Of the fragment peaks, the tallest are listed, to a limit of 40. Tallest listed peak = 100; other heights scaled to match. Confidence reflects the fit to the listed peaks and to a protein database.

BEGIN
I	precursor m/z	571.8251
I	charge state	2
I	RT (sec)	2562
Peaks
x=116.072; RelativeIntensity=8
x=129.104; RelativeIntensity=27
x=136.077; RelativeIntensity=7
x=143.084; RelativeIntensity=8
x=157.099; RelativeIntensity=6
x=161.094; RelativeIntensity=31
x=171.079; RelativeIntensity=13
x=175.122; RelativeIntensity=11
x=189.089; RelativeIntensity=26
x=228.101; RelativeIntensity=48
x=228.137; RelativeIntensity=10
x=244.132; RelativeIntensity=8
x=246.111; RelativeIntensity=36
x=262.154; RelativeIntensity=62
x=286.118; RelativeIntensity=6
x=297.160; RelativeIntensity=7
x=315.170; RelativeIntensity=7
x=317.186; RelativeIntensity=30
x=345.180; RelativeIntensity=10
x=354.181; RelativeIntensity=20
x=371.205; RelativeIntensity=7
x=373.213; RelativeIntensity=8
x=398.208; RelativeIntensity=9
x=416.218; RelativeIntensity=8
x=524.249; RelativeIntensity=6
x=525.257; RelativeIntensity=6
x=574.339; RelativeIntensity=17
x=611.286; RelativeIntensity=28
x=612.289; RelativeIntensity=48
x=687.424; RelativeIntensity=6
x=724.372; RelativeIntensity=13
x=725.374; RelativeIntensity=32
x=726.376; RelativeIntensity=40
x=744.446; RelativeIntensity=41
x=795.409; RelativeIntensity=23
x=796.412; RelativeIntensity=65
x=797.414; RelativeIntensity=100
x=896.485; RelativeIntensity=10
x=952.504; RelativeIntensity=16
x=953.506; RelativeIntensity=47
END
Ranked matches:
1. GGNGLGLSIAQR (confidence 0.90)
PTMs: none
Calculated mass: 1141.6204 Da
Error: +13.4 ppm
Order taken from the database: G1-G4, S8-Q11
Ions assigned: 175.122: y(1); 574.339: y(5); 687.424: y(6); 744.446: y(7); 286.118: b(4)
Probable co-eluting peptide: TSGVAISFDSR (2+, m/z 570.30): 189.089: b(2); 246.111: b(3); 262.154: y(2); 345.180: b(4); 416.218: b(5); 611.286: y(5); 724.372: y(6); 795.409: y(7)

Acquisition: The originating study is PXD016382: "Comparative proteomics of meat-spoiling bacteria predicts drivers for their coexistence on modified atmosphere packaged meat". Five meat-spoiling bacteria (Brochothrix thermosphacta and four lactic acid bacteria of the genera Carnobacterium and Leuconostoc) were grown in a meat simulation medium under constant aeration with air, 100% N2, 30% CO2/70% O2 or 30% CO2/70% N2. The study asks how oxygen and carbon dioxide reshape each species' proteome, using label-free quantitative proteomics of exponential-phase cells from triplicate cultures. The sample: material: bacterial cells; medium: meat simulation medium; time: exponential growth phase. Protein cleavage by trypsin. Spectra were recorded on Q Exactive HF-X using HCD fragmentation.